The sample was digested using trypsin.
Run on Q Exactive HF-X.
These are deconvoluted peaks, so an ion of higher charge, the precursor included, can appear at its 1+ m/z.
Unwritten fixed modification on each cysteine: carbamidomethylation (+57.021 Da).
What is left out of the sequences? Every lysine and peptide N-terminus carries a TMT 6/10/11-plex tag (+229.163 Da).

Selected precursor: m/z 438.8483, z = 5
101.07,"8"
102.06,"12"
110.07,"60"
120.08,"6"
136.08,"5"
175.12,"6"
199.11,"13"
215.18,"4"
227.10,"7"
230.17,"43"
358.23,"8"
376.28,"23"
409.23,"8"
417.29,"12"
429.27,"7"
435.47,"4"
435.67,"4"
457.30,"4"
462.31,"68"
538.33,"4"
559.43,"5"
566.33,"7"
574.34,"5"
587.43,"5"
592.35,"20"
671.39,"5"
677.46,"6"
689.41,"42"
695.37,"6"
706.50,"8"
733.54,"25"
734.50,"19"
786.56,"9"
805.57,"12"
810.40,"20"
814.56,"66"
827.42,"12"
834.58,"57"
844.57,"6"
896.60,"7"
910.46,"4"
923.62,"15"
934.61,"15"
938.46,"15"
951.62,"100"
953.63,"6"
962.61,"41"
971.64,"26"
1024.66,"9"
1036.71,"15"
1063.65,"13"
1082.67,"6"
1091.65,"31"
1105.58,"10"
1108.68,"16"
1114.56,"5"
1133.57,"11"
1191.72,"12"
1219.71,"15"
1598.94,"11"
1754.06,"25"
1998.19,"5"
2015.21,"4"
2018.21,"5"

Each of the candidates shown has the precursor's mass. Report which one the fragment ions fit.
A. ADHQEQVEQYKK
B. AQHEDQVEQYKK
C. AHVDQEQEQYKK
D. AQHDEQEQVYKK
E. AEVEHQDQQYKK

B, namely AQHEDQVEQYKK.

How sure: firm, 98%
Assignments: 376.28 is y1, 733.54 is y2, 896.60 is y3, 1024.66 is y4, 429.27 is b2, 566.33 is b3, 695.37 is b4, 810.40 is b5, 938.46 is b6, 538.33 is a3, 910.46 is a6, 101.07 is Imm-Q, 102.06 is Imm-E, 110.07 is Imm-H, 136.08 is Imm-Y, 230.17 is intact tag